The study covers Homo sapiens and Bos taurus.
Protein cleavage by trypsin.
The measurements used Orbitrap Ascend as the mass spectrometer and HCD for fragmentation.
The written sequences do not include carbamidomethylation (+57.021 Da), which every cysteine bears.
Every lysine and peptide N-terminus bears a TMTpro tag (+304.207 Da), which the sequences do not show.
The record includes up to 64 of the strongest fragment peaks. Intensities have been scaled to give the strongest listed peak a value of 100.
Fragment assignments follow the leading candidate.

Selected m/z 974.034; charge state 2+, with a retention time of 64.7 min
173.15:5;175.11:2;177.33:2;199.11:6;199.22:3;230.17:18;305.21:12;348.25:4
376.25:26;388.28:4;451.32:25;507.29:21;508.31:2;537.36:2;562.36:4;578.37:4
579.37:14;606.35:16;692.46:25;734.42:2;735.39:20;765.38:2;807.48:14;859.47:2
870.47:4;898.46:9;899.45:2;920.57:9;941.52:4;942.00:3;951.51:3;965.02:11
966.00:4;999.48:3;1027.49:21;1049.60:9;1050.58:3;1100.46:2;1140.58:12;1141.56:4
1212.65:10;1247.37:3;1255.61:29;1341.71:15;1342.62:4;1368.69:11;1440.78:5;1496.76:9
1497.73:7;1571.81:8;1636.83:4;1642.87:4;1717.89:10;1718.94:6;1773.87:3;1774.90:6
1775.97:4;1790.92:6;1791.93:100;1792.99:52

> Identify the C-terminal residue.
K, that is, lysine.

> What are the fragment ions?
whole tag at 305.21, a1 at 348.25, b1 at 376.25, y1 at 451.32, b2 at 507.29, y2-NH3 at 562.36, a3 at 578.37, y2 at 579.37, b3 at 606.35, y3 at 692.46, b4 at 735.39, y4 at 807.48, b5 at 898.46, y5 at 920.57, parent-H2O++ at 965.02, b6 at 1027.49, y6 at 1049.60, b7 at 1140.58, y7 at 1212.65, b8 at 1255.61, y8 at 1341.71, b9 at 1368.69, y9 at 1440.78, b10 at 1496.76, y10 at 1571.81

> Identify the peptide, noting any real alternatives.
AMVEYEIDLQK (prob. 99%)

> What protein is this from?
Poly [ADP-ribose] polymerase 1 (PARP1, P09874, Homo sapiens), residues 685 to 695 (shared; other genes: 1).